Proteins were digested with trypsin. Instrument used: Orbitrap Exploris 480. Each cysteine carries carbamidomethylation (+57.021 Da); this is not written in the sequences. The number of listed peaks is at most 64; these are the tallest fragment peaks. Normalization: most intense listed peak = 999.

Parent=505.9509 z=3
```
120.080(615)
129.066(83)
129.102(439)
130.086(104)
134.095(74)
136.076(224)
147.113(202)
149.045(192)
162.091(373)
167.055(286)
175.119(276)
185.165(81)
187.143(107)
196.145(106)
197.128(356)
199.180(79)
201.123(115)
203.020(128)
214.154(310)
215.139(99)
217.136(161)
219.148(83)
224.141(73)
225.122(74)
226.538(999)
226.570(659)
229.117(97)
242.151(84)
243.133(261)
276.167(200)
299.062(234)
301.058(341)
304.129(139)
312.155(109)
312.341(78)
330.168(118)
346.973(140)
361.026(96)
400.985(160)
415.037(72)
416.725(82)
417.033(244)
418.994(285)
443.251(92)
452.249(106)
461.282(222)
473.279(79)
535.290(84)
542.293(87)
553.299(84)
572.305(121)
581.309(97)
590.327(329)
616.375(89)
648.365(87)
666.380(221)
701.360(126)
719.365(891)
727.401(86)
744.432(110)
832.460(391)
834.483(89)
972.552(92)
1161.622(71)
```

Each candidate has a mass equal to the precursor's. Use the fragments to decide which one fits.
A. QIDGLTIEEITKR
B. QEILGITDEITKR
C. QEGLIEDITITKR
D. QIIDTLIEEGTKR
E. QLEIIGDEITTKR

D, that is, QIIDTLIEEGTKR. b and y ions with a match: 2 for A, 1 for B, 1 for C, 10 for D and 2 for E.

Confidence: 0.98
Annotated peaks: 175.119 = y1, 214.154 = a2, 224.141 = b2-H2O, 225.122 = b2-NH3, 242.151 = b2, 312.155 = int(IDT-H2O), 330.168 = int(IDT), 416.725 = y7^2, 443.251 = int(IIDT), 452.249 = b4-H2O, 461.282 = y4, 473.279 = y8^2, 553.299 = b5-H2O, 572.305 = y5-H2O, 581.309 = y10^2, 590.327 = y5, 666.380 = b6-H2O, 701.360 = y6-H2O, 719.365 = y6, 832.460 = y7, 1161.622 = y10